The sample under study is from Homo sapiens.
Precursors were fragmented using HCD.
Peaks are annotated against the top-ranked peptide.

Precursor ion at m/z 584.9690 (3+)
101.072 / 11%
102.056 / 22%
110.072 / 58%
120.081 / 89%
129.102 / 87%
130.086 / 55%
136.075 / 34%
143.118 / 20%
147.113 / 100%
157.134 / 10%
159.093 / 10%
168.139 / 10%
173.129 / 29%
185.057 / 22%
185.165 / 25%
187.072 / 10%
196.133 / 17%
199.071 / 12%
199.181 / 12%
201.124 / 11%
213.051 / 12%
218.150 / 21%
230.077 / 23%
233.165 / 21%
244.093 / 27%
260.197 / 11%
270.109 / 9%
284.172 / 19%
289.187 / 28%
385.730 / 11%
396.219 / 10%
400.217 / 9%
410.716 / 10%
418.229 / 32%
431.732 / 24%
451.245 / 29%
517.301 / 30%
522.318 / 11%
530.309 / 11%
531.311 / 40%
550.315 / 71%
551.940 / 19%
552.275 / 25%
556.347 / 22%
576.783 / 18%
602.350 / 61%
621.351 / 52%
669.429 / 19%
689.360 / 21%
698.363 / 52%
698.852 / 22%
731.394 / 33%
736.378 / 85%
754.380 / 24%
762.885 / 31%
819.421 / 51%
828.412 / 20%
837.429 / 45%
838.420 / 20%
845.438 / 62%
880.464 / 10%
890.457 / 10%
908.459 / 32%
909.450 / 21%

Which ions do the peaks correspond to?
147.113: y1+ +K
218.150: y2+ +A
289.187: y3+ +A
418.229: y4+ +E
531.311: y5+ +L
602.350: y6+ +A
731.394: y7+ +E
845.438: y8+ +N
451.245: b3+ +RFF
550.315: b4+ +V
621.351: b5+ +A
736.378: b6+ +D
837.429: b7+ +T
908.459: b8+ +A
129.102: y1-H2O+
130.086: y1-NH3+
201.124: y2-NH3+
400.217: y4-H2O+
828.412: y8-NH3+
819.421: b7-H2O+
890.457: b8-H2O+
522.318: a4+
880.464: a8+
187.072: AD internal
244.093: NE internal
102.056: imm E
120.081: imm F

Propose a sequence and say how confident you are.
RFFVADTANEALEAAK (very high, 99%)

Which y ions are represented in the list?
y1, y2, y3, y4, y5, y6, y7 and y8.

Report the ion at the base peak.
Ion y1+ is the peak at m/z 147.113: the last residue (K), charge 1+.

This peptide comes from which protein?
Succinate--CoA ligase [GDP-forming] subunit beta, mitochondrial (SUCLG2, Q96I99), residues 58 to 73.

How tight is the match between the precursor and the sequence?
With a calculated m/z of 584.9687, the error comes to +0.5 ppm.